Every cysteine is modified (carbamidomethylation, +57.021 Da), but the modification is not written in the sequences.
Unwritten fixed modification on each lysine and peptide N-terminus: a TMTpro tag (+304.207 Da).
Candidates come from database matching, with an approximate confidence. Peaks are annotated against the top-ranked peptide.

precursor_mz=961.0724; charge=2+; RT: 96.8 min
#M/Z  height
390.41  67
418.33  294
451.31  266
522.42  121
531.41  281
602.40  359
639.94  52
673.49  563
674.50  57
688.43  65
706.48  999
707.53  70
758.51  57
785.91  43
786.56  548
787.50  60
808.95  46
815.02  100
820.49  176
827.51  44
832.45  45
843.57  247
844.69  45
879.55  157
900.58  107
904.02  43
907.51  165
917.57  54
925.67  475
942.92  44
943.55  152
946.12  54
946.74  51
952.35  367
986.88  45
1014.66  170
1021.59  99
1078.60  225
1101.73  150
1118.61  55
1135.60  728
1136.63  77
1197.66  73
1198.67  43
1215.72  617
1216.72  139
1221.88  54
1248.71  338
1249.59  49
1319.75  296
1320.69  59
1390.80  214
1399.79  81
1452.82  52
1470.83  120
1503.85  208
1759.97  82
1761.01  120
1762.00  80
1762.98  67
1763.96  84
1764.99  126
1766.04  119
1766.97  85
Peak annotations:
  451.31 y1
  522.42 y2
  706.48 y4
  820.49 y5
  907.51 y6
  1021.59 y7
  1078.60 y8
  1135.60 y9
  1248.71 y10
  1319.75 y11
  1390.80 y12
  1503.85 y13
  418.33 b1
  531.41 b2
  602.40 b3
  673.49 b4
  786.56 b5
  843.57 b6
  900.58 b7
  1014.66 b8
  1101.73 b9
  1215.72 b10
  1399.79 b12
  1470.83 b13
  688.43 y4-H2O
  1118.61 y9-NH3
  1197.66 b10-H2O
  1452.82 b13-H2O
  390.41 a1
  758.51 a5
  952.35 precursor-H2O²⁺
  674.50 b4 13C
  707.53 y4 13C
  787.50 b5 13C
  844.69 b6 13C
  1136.63 y9 13C
  1216.72 b10 13C
  1249.59 y10 13C
  1320.69 y11 13C
Interpretation: LLAALGGNSNPSAK
Assignment confidence: secure, 99%
Molecular formula: C72[13C]14H147N19[15N]4O25
Bond coverage: 12 of 13
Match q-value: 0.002
Peptide ends: one end was not made by the enzyme

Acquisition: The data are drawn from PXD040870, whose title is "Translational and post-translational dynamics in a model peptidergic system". The sample was taken from Rattus norvegicus. Recorded for this sample: strain: Sprague Dawley; material: supraoptic nucleus (neuronal cell bodies); group: treatments mixed within TMT plex: control and 48 h water deprivation; fraction: 13. Proteins were digested with trypsin. The fragmentation method was CID, and the measurements were made on Orbitrap Fusion Lumos. Fragment masses are of low resolution, good to about 0.5 m/z.